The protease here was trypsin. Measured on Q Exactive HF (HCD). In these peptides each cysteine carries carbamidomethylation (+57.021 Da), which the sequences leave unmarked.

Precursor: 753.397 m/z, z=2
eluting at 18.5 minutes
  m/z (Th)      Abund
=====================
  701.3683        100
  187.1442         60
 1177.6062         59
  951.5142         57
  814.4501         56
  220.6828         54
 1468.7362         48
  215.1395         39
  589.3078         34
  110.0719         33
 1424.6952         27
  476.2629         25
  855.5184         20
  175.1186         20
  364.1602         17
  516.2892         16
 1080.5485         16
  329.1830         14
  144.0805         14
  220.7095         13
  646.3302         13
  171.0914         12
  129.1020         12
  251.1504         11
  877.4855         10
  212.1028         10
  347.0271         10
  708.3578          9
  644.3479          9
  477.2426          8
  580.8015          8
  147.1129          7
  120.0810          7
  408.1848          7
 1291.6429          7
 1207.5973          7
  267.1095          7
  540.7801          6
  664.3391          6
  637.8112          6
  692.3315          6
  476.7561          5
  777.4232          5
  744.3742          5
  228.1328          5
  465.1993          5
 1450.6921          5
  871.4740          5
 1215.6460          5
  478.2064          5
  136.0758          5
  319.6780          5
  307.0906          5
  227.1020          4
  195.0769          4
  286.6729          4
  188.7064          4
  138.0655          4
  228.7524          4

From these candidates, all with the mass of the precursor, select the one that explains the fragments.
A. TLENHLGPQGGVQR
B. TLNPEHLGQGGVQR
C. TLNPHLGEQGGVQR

Answer: B
Matched ions (b and y): 7 for A, 16 for B and 11 for C.

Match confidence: almost certain, 99%
Ions assigned: 175.1186 -> y1 | 516.2892 -> y5 | 644.3479 -> y6 | 701.3683 -> y7 | 814.4501 -> y8 | 951.5142 -> y9 | 476.2629 -> y9++ | 1080.5485 -> y10 | 540.7801 -> y10++ | 1177.6062 -> y11 | 589.3078 -> y11++ | 1291.6429 -> y12 | 646.3302 -> y12++ | 215.1395 -> b2 | 329.1830 -> b3 | 692.3315 -> b6 | 580.8015 -> y11-NH3++ | 637.8112 -> y12-NH3++ | 187.1442 -> a2 | 664.3391 -> a6 | 212.1028 -> internal-NP | 227.1020 -> internal-PE | 228.1328 -> internal-LN | 251.1504 -> internal-HL | 267.1095 -> internal-EH | 364.1602 -> internal-PEH | 477.2426 -> internal-PEHL | 478.2064 -> internal-NPEH | 110.0719 -> H immonium